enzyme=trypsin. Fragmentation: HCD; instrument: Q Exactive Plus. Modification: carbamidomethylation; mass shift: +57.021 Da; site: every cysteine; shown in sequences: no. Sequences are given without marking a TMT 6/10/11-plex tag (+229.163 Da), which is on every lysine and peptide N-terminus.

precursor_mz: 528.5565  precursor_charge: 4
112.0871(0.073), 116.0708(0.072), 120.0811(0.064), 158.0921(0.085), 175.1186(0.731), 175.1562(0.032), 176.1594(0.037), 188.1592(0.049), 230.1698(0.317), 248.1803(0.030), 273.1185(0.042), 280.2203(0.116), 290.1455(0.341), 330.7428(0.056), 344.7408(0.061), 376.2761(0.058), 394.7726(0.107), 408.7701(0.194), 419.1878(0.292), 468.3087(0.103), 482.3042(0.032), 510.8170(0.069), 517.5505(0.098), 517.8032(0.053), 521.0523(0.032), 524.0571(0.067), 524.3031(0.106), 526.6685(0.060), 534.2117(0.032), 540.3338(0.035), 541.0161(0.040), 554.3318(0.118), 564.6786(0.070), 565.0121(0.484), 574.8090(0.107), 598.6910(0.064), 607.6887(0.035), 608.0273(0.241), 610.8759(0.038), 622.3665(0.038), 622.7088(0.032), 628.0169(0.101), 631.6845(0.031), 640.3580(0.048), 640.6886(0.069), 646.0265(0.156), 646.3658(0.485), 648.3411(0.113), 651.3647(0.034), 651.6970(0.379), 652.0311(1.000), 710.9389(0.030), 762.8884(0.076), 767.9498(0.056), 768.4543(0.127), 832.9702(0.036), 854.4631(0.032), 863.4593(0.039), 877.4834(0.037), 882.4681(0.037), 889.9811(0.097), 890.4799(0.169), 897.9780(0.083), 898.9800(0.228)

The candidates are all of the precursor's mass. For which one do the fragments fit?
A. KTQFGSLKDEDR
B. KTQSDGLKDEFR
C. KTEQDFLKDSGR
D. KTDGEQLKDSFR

A, peptide KTQFGSLKDEDR.

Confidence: high, 99%
Peak annotations:
* 175.1186 = y(1)
* 290.1455 = y(2)
* 419.1878 = y(3)
* 534.2117 = y(4)
* 574.8090 = y(8)²⁺
* 648.3411 = y(9)²⁺
* 762.8884 = y(11)²⁺
* 344.7408 = b(2)²⁺
* 408.7701 = b(3)²⁺
* 482.3042 = b(4)²⁺
* 510.8170 = b(5)²⁺
* 554.3318 = b(6)²⁺
* 610.8759 = b(7)²⁺
* 526.6685 = b(8)³⁺
* 565.0121 = b(9)³⁺
* 608.0273 = b(10)³⁺
* 646.3658 = b(11)³⁺
* 158.0921 = y(1)-NH3
* 273.1185 = y(2)-NH3
* 524.0571 = parent-H2O⁴⁺
* 524.3031 = parent-NH3⁴⁺
* 112.0871 = imm. R-NH3
* 120.0811 = imm. F
* 230.1698 = cleaved tag